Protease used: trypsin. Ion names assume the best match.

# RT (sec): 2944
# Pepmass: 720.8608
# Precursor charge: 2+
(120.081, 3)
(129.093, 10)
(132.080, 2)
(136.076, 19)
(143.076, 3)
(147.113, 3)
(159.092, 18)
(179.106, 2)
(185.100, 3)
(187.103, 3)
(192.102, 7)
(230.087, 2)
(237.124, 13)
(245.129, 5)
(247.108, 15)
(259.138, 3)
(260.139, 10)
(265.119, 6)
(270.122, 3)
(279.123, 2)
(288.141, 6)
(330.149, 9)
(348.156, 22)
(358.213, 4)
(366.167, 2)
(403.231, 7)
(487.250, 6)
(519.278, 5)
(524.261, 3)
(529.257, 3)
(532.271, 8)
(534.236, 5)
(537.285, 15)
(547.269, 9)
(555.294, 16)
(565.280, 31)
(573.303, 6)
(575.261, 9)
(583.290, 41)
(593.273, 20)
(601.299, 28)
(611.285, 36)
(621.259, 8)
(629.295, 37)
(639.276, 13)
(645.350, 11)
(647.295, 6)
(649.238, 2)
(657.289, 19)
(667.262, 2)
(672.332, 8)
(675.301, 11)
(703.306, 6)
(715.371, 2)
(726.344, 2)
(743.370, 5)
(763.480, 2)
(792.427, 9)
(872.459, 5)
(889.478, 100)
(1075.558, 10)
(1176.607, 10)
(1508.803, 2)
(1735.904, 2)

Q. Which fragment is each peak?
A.
147.11 → y1 +K
403.23 → y4 +NAA
532.27 → y5 +E
645.35 → y6 +I
792.43 → y7 +F
889.48 → y8 +P
1075.56 → y9 +W
1176.61 → y10 +T
265.12 → b2 +YT
366.17 → b3 +T
872.46 → y8-NH3
247.11 → b2-H2O
348.16 → b3-H2O
534.24 → b4-H2O
237.12 → a2
358.21 → internal-PFI
601.30 → internal-PFIEN
672.33 → internal-PFIENA
120.08 → imm(F)
136.08 → imm(Y)
159.09 → imm(W)

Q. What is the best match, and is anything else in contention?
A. {"YTTWPFIENAAK": 0.99}

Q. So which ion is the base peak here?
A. m/z 889.478 is y8: the last 8 residues (PFIENAAK), charge 1+.

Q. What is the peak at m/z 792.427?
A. m/z 792.427, ion y7, the last 7 residues (FIENAAK), charge 1+.

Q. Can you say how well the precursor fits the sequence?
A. With a calculated m/z of 720.8615, the error comes to -1.0 ppm.